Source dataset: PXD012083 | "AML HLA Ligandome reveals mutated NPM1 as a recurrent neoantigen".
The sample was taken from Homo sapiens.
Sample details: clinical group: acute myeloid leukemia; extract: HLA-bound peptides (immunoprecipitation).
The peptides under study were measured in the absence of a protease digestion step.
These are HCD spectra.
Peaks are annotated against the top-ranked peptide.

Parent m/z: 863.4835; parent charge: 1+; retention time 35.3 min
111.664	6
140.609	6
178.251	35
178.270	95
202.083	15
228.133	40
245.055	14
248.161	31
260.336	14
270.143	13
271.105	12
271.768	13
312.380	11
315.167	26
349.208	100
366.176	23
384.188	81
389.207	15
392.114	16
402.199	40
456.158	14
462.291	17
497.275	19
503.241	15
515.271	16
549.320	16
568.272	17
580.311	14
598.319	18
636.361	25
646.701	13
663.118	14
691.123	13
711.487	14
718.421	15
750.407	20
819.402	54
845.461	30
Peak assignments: y2 = 248.16; y3 = 349.21; y4 = 462.29; y5 = 549.32; y6 = 636.36; y7 = 750.41; b2 = 228.13; b3 = 315.17; b4 = 402.20; b4-18 = 384.19; b5-18 = 497.28; b6-18 = 598.32; precursor-18 = 845.46; int. NS = 202.08; int. SSIT = 389.21
Peptide matches:
- INSSITTK (confidence 99%)
Molecular formula: C36H66N10O14; Monoisotopic mass: 862.4760 Da; Precursor error: +0.3 ppm; Intensity explained: 52%; Bond coverage: 6 of 7; Organism: Homo sapiens; Neutral mass: 862.476 Da; Order not shown by the fragments: T7-K8